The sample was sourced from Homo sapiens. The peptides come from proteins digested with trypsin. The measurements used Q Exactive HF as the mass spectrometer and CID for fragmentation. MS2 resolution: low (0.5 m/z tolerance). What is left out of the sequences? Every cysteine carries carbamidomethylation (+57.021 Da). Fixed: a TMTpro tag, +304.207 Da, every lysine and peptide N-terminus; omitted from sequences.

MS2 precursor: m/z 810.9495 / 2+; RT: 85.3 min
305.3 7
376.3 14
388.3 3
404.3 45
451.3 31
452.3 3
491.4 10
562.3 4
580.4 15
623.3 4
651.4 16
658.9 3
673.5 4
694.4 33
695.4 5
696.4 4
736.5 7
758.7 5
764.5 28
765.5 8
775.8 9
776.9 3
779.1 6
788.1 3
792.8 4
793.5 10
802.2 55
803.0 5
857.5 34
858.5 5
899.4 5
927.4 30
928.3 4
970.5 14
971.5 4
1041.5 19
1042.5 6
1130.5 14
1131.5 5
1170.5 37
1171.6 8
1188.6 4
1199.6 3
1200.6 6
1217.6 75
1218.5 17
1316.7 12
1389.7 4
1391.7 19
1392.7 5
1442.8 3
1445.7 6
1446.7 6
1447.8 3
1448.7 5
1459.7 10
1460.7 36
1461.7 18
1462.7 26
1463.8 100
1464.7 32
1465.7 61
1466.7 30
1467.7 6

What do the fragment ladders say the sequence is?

Converting the precursor at m/z 810.9495 (2+) to neutral mass gives 1619.884 Da.

Start at 19.018 (water plus a proton) and follow the y series from the C-terminus:
y1 451.3: +432.3 = K(+304.21)
y2 580.4: +129.1 = E
y3 694.4: +114.0 = N
y4 857.5: +163.1 = Y
y5 970.5: +113.0 = L/I
y6 1130.5: +160.0 = C(+57.02)
y7 1217.6: +87.1 = S
How far from the last y ion to MH+? 403.3 = V with the terminal +304.21

b series, read from the N-terminus, beginning at a proton (1.007):
b1 404.3: +403.3 = V with the terminal +304.21
b2 491.4: +87.1 = S
b3 651.4: +160.0 = C(+57.02)
b4 764.5: +113.1 = L/I
b5 927.4: +162.9 = Y
b6 1041.5: +114.1 = N
b7 1170.5: +129.0 = E
Delta mass, final b ion to full peptide (MH+ minus water): 432.4 = K(+304.21)

Calculated mass 1619.884 Da; matched peptide VSCLYNEK. The steps do not tell L from I, so the letters chosen there are not shown by the ladders.

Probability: 99%
Labelled peaks: 451.3 = y1, 580.4 = y2, 694.4 = y3, 857.5 = y4, 970.5 = y5, 1130.5 = y6, 1217.6 = y7, 404.3 = b1, 491.4 = b2, 651.4 = b3, 764.5 = b4, 927.4 = b5, 1041.5 = b6, 1170.5 = b7, 562.3 = y2-H2O, 1199.6 = y7-H2O, 1200.6 = y7-NH3, 376.3 = a1, 623.3 = a3, 736.5 = a4, 899.4 = a5, 802.2 = precursor-H2O²⁺, 452.3 = y1 13C, 695.4 = y3 13C, 765.5 = b4 13C, 858.5 = y4 13C, 928.3 = b5 13C, 971.5 = y5 13C, 1042.5 = b6 13C, 1131.5 = y6 13C, 1171.6 = b7 13C, 1218.5 = y7 13C